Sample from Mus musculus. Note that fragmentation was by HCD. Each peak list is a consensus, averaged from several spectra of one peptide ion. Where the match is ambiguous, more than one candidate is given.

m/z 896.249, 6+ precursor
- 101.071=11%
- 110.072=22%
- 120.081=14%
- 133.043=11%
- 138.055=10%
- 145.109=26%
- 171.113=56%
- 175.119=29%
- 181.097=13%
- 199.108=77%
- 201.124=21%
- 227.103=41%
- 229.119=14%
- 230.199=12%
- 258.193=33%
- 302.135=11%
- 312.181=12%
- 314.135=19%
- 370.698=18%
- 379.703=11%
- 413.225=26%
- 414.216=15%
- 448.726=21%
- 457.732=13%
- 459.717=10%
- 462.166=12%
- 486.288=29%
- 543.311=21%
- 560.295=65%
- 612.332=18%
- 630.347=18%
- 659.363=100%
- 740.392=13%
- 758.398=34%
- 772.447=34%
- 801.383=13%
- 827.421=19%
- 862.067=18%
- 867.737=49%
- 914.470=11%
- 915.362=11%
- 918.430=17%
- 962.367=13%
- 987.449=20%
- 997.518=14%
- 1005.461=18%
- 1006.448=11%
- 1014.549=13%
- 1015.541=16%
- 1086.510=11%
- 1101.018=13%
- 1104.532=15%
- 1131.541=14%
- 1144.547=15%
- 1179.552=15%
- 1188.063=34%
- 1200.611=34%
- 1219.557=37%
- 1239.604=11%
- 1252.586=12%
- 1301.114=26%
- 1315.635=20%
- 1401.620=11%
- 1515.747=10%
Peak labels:
* 175.119 = y1
* 312.181 = y2
* 413.225 = y3
* 560.295 = y4
* 659.363 = y5
* 772.447 = y6
* 1014.549 = y8
* 1200.611 = y10
* 1315.635 = y11
* 1515.747 = y13
* 1101.018 = y19++
* 1144.547 = y20++
* 1188.063 = y21++
* 1252.586 = y22++
* 1301.114 = y23++
* 867.737 = y23+++
* 258.193 = b1
* 486.288 = b3
* 543.311 = b4
* 630.347 = b5
* 758.398 = b6
* 918.430 = b7
* 1005.461 = b8
* 1104.532 = b9
* 1219.557 = b10
* 997.518 = y8-NH3
* 1179.552 = y21-NH3++
* 612.332 = b5-H2O
* 740.392 = b6-H2O
* 987.449 = b8-H2O
* 1086.510 = b9-H2O
* 1131.541 = b19-H3PO4++
* 230.199 = a1
* 171.113 = internal TP-CO
* 181.097 = internal TP-H2O
* 199.108 = internal TP
* 201.124 = internal TV
* 227.103 = internal PE
* 229.119 = internal DL
* 302.135 = internal SVD
* 314.135 = internal PES
* 462.166 = internal C(+57.02)SVD
* 101.071 = imm(Q)
* 110.072 = imm(H)
* 120.081 = imm(F)
* 133.043 = imm(C(cam))
* 145.109 = intact tag
* 1006.448 = b8 isotope
* 1015.541 = y8 isotope
Sequences that fit:
1) (+144.10)-LPMGSQC(+57.02)SVDLES(+79.97)ASGEK(+144.10)DLTPTPESSGSFQEHTVDGENQIVFTHR 25%
2) (+144.10)-LPMGSQC(+57.02)SVDLESAS(+79.97)GEK(+144.10)DLTPTPESSGSFQEHTVDGENQIVFTHR 20%
3) (+144.10)-LPMGSQC(+57.02)SVDLESASGEK(+144.10)DLTPT(+79.97)PESSGSFQEHTVDGENQIVFTHR 20%
4) (+144.10)-LPMGSQC(+57.02)SVDLESASGEK(+144.10)DLT(+79.97)PTPESSGSFQEHTVDGENQIVFTHR 15%
Species: Mus musculus